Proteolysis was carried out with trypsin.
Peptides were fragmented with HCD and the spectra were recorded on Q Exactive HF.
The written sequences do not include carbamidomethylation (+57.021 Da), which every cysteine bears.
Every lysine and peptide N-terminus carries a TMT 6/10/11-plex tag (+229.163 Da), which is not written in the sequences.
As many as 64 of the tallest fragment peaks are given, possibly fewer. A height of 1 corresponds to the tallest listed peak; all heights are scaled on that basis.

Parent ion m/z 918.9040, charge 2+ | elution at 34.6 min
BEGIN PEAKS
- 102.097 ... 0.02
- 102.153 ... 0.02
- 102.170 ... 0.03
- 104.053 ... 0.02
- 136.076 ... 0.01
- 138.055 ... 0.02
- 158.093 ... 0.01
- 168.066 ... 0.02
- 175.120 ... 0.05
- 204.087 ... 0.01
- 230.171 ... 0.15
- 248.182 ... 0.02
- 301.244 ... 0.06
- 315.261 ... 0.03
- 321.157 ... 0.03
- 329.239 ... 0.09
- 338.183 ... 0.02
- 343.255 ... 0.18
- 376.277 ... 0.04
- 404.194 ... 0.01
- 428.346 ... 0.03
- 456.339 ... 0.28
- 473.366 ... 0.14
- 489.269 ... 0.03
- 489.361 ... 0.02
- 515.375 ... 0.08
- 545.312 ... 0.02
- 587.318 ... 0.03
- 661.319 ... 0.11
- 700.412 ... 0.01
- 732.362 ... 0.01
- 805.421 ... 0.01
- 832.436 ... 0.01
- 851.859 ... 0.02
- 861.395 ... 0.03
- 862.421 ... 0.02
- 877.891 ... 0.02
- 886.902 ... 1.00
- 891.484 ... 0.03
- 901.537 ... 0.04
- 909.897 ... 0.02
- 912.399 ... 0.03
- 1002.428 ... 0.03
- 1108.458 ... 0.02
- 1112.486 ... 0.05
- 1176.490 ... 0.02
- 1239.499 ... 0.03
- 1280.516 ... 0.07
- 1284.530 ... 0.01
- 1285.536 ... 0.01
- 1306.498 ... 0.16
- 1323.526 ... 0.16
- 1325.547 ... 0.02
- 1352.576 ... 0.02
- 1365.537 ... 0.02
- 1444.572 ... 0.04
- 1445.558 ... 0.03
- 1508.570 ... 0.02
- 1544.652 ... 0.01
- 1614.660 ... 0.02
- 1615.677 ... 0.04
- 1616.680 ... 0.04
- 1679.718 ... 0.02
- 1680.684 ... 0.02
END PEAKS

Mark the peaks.
y1 +R (175.120) | y2 +Y (338.183) | y9 (1176.490) | y12 +CGD (1508.570) | b1 +V (329.239) | b2 +C (489.269) | b4 +GD (661.319) | b5 +A (732.362) | b6 +E (861.395) | b8 +CS (1108.458) | b9 +M (1239.499) | b10 +L (1352.576) | y1-NH3 (158.093) | y2-NH3 (321.157) | y9-CH4SO (1112.486) | y11-CH4SO (1284.530) | y12-CH4SO (1444.572) | a1 (301.244) | parent-CH4SO++ (886.902) | parent-H2O++ (909.897) | immonium M (104.053) | immonium Y (136.076) | tag ion (230.171) | y11-CH4SO iso1 (1285.536)

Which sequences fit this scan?
VCGDAECSMLM[+15.9949]YR [fairly high, 95%]